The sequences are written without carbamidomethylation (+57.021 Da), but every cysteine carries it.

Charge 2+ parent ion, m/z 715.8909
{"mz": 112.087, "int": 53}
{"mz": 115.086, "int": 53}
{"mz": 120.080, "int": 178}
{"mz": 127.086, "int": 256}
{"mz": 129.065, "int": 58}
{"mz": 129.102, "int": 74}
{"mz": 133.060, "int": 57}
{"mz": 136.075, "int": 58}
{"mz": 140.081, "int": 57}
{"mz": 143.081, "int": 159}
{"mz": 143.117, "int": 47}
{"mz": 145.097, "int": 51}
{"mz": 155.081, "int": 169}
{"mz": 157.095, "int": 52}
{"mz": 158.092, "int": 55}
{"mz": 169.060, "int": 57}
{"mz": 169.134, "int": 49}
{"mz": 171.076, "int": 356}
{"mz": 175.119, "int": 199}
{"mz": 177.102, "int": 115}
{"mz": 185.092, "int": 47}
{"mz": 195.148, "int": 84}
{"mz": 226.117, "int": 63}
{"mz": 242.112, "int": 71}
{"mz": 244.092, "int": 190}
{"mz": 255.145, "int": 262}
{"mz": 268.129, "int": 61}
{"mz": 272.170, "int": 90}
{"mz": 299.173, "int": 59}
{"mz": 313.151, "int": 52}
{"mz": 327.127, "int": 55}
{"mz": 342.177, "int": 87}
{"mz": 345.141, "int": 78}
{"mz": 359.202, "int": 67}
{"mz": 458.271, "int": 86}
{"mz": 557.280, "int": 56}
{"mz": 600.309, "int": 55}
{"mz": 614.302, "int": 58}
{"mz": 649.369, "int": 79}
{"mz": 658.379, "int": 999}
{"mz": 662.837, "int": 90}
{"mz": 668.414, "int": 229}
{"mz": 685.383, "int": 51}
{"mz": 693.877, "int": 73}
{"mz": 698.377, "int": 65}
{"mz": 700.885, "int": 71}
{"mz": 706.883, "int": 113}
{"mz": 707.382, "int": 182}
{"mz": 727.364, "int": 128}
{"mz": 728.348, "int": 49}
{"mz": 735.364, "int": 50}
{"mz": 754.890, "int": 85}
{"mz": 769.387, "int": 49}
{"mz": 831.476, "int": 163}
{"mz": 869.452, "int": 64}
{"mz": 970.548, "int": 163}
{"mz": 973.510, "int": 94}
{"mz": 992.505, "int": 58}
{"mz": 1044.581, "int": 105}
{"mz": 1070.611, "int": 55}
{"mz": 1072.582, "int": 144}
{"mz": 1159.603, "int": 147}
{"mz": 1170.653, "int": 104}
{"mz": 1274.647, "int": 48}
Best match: DQTVRYPIVSPR (prob. 99%)
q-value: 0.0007; Protein match: Aggrecan core protein (ACAN, P16112); Order taken from the database: V4-R5, P7-I8
Assigned peaks: 112.087 [immonium R-NH3], 136.075 [immonium Y], 157.095 [SP-CO internal], 158.092 [y1-NH3], 175.119 [y1], 185.092 [SP internal], 244.092 [b2], 255.145 [y2-NH3], 272.170 [y2], 327.127 [b3-H2O], 342.177 [y3-NH3], 345.141 [b3], 359.202 [y3], 458.271 [y4], 600.309 [b5], 649.369 [y11-H2O++], 658.379 [y11++], 668.414 [y6], 706.883 [p-H2O++], 707.382 [p-NH3++], 831.476 [y7], 970.548 [y8-NH3], 973.510 [b8], 1044.581 [a9], 1072.582 [b9], 1159.603 [b10], 1170.653 [y10-NH3]

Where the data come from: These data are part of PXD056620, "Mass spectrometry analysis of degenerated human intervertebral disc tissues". Organism: Homo sapiens. The sample: material: intervertebral disc; clinical group: degenerative disc disease. Proteolysis: trypsin. Which instrument and fragmentation? Q Exactive HF and HCD.